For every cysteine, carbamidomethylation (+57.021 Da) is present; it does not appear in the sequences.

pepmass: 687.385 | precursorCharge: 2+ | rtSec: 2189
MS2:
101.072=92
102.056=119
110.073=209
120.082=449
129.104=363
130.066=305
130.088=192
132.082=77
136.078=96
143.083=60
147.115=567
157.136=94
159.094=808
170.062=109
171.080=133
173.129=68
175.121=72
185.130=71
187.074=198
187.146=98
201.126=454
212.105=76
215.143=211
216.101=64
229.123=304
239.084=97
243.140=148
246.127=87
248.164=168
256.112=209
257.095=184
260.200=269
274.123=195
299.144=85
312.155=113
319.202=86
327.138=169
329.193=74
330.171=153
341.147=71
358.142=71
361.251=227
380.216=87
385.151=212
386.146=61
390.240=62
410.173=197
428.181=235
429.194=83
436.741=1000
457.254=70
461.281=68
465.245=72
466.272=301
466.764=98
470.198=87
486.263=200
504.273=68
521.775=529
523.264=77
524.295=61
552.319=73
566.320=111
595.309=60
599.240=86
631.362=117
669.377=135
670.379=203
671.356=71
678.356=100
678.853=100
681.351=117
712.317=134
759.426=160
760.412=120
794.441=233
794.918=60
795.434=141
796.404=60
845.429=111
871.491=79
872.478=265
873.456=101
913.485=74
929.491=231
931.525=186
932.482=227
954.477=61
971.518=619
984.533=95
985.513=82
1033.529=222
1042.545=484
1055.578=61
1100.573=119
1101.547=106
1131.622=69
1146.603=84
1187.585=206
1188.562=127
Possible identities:
  LESLHSFVAAATK, probability 0.99
Modified residues: none
Monoisotopic mass: 1372.7351 Da
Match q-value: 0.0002
Protein: Plectin (PLEC, Q15149)
Residues: 752-764
Measured neutral mass: 1372.755 Da
Assignments:
immonium E: 102.06
immonium H: 110.07
immonium F: 120.08
y1-H2O: 129.10
y1-NH3: 130.09
y1: 147.12
a2: 215.14
b2: 243.14
y2: 248.16
b3-H2O: 312.16
y3: 319.20
b3: 330.17
y4: 390.24
y9-H2O²⁺: 457.25
y5: 461.28
y11²⁺: 566.32
y8: 794.44
b7-H2O: 796.40
b8: 913.49
y9: 931.53
b9: 984.53
b10: 1055.58
y11: 1131.62

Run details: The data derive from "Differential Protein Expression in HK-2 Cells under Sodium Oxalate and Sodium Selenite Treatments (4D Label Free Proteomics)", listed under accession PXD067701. Organism(s): Homo sapiens. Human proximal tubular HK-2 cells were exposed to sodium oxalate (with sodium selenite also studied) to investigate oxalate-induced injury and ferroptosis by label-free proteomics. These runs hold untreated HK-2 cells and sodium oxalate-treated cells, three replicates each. Conditions of this sample: strain: HK-2; material: cells. enzyme=trypsin. The fragmentation method was HCD, and the measurements were made on Q Exactive.